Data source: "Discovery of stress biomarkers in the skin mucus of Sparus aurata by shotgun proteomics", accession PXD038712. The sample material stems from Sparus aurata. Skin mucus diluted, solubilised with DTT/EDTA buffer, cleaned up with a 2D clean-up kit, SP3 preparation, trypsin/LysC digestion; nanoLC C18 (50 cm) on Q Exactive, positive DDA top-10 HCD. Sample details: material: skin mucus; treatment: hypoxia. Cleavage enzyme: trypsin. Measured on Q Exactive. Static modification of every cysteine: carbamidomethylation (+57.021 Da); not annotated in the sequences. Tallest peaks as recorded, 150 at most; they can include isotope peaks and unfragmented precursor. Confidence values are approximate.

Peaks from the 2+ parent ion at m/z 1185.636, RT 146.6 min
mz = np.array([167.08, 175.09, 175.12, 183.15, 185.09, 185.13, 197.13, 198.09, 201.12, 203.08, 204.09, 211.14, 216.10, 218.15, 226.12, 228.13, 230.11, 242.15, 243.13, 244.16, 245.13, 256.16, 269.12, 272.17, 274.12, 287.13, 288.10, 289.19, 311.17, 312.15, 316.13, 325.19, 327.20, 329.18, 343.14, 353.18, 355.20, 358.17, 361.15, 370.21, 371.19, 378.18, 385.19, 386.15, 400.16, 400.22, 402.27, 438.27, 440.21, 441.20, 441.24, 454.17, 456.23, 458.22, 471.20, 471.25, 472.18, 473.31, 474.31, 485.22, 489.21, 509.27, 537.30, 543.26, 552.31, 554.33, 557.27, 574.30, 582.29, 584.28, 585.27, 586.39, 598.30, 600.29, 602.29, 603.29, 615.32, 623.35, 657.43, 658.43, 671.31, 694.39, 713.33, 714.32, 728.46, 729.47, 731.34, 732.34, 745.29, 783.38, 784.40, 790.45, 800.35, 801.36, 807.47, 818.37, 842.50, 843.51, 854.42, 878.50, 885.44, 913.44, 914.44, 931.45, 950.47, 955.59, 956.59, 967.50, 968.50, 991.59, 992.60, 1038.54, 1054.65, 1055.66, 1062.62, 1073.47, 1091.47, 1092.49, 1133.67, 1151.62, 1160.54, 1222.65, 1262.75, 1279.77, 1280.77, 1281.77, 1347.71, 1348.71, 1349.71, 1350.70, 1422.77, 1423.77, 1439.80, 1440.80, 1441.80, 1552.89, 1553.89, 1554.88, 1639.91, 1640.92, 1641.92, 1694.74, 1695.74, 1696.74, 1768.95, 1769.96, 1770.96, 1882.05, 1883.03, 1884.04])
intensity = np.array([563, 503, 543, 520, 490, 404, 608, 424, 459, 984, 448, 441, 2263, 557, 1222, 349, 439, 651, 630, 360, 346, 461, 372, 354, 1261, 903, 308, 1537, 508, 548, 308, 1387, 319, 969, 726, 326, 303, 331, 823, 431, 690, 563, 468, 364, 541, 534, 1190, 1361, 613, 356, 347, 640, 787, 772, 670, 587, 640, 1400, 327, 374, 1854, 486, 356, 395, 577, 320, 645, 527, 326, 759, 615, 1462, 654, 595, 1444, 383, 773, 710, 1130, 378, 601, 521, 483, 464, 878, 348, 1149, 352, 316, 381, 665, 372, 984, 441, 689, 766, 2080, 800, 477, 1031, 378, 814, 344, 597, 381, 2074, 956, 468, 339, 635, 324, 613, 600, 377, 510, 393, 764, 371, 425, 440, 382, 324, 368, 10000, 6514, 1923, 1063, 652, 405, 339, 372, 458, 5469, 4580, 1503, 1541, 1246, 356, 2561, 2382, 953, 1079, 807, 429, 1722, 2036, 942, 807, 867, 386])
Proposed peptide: MAASQLESLCPQVINAALALAAK (near certain)
Modifications: only the fixed ones
Chemical formula: C102H176N28O32S2
Monoisotopic mass: 2369.2447 Da
Share of listed intensity explained: 75%
Bonds covered: 18 of 22
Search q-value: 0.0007
Taxon: Sparus aurata
Observed mass: 2369.257 Da
Order not fixed by the main ion series: M1-A2, P11-V13, A22-K23
Peaks accounted for:
175.09: a2
185.13: int. AL
198.09: int. SQ-18
201.12: y2-17
203.08: b2
216.10: int. SQ
218.15: y2
226.12: int. PQ
228.13: int. QV
230.11: int. AAS
242.15: int. QL
243.13: int. LE
256.16: int. AAL
269.12: int. ASQ-18
274.12: b3
287.13: int. ASQ
289.19: y3
311.17: int. SQL-18
325.19: int. PQV
327.20: int. VIN
329.18: int. SQL
343.14: b4-18
353.18: int. QLE-18
358.17: int. AASQ
361.15: b4
370.21: int. INAA
371.19: int. QLE
386.15: int. CPQ
400.22: int. ASQL
402.27: y4
438.27: int. PQVI
458.22: int. SQLE
471.20: b5-18
472.18: b5-17
473.31: y5
474.31: y5 iso1
485.22: int. CPQV
489.21: b5
552.31: int. PQVIN
574.30: a6
584.28: b6-18
585.27: b6-17
586.39: y6
602.29: b6
623.35: int. PQVINA
657.43: y7
658.43: y7 iso1
713.33: b7-18
728.46: y8
729.47: y8 iso1
731.34: b7
732.34: b7 iso1
800.35: b8-18
801.36: b8-18 iso1
818.37: b8
842.50: y9
843.51: y9 iso1
913.44: b9-18
914.44: b9-18 iso1
931.45: b9
955.59: y10
956.59: y10 iso1
1073.47: b10-18
1091.47: b10
1279.77: y13
1280.77: y13 iso1
1281.77: y13 iso2
1422.77: y14-17
1423.77: y14-17 iso1
1439.80: y14
1440.80: y14 iso1
1441.80: y14 iso2
1552.89: y15
1553.89: y15 iso1
1554.88: y15 iso2
1639.91: y16
1640.92: y16 iso1
1641.92: y16 iso2
1768.95: y17
1769.96: y17 iso1
1770.96: y17 iso2
1882.05: y18
1883.03: y18 iso1
1884.04: y18 iso2